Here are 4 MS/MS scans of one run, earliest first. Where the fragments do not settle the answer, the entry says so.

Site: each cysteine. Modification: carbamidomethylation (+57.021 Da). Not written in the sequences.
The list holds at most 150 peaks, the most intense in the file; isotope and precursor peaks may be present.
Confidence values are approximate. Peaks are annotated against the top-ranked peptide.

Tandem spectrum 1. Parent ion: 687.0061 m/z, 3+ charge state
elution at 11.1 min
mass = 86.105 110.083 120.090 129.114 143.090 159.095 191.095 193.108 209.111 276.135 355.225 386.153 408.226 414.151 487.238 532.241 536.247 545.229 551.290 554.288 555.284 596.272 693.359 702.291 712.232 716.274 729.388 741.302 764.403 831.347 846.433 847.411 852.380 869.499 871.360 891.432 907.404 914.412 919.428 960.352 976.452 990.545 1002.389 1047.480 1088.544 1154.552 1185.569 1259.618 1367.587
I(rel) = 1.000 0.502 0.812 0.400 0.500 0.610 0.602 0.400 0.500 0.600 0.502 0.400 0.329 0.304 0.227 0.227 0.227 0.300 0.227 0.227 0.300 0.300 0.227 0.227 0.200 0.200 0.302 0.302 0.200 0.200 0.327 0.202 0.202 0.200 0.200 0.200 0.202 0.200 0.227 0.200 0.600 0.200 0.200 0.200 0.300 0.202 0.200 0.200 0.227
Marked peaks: none made
Putative peptide: no confident match

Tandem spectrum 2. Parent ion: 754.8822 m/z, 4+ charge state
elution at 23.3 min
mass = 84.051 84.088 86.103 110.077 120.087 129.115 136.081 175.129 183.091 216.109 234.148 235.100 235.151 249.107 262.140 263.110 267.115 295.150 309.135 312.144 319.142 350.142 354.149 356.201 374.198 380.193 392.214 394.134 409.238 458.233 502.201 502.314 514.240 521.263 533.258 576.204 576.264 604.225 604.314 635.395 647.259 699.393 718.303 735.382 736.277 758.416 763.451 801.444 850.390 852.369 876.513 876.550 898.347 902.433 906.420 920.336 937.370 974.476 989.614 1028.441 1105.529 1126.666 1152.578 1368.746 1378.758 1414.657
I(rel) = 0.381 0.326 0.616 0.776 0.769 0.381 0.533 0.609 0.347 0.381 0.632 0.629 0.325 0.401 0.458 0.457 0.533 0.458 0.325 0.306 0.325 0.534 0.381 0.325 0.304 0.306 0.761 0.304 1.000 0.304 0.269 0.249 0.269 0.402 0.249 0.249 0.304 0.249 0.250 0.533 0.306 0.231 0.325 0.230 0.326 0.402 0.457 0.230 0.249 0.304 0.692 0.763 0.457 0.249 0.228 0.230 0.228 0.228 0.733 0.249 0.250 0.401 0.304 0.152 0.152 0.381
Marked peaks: y2-NH3 295.150, y3 409.238, y5 635.395, y6 763.451, y7 876.550, b7 898.347, b22^3 902.433, y8 989.614, y9 1126.666
Putative peptide: M[Oxidation]EQNHQNLQSQFFIEHILQILPHR
Probability correct: 0.90
Organism: Helicobacter pylori

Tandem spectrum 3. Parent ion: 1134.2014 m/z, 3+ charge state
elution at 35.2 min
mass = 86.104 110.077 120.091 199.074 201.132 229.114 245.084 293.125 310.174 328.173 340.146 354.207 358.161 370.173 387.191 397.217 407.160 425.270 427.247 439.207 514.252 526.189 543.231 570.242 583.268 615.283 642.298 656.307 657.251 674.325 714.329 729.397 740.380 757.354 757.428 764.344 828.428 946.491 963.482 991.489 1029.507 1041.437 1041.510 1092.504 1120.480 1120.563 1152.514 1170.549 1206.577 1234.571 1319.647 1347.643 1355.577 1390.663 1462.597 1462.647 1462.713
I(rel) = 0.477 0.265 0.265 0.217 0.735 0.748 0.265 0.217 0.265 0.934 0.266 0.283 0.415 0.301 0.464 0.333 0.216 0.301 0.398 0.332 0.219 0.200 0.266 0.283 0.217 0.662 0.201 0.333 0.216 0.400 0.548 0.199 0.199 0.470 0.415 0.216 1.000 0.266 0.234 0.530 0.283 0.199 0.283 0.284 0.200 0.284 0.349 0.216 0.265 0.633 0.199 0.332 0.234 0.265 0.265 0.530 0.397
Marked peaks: y2 310.174, internal DIE 358.161, b3-NH3 370.173, b3 387.191, y5 615.283, b11^2 674.325, b7 828.428, a8 963.482, b8 991.489, y9 1041.510, y10 1170.549, a10 1206.577, b10 1234.571, b11 1347.643
Putative peptide: RTEIQEAYENIDIEDLIANEPMVVSMSYK
Probability correct: 0.90
Organism: Helicobacter pylori

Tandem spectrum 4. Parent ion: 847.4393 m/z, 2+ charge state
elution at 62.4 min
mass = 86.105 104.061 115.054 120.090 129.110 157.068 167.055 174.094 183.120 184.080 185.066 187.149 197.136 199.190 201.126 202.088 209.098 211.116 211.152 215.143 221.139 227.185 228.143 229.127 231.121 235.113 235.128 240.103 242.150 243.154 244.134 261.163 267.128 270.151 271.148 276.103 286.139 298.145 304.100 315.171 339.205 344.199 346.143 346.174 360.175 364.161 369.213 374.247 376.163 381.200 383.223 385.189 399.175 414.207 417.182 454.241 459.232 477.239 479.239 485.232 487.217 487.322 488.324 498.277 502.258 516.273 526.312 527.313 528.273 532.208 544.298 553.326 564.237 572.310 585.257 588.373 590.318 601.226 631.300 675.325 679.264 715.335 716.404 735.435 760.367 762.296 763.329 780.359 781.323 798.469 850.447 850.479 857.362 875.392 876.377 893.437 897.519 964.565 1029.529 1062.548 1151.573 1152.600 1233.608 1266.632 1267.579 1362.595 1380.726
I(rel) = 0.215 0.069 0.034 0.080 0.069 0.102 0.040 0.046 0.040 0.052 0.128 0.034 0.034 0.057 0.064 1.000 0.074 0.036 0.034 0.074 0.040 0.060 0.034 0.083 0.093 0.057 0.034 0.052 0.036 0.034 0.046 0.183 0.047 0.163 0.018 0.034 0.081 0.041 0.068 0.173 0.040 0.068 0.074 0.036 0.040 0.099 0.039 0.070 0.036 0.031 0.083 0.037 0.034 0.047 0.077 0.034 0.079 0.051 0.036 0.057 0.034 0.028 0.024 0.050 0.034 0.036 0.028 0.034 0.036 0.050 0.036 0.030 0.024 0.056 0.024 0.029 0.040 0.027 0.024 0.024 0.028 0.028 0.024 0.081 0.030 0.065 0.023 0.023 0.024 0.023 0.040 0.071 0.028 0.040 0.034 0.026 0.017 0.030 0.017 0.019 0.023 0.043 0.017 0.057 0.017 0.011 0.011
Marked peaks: y3 374.247, b4-H2O 459.232, b4 477.239, y4 487.322, b5-H2O 572.310, y11 1380.726
Putative peptide: KANYLEEPDFIVQK
Probability correct: 0.30
Alternatives: another sequence or form (0.70)

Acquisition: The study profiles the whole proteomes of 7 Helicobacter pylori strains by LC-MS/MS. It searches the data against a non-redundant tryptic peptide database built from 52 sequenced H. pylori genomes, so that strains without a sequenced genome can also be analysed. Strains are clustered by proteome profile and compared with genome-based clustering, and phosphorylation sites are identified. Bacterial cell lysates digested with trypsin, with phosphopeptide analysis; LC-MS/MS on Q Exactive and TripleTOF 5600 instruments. Sample details: organism: Helicobacter pylori. Digestion was done with trypsin.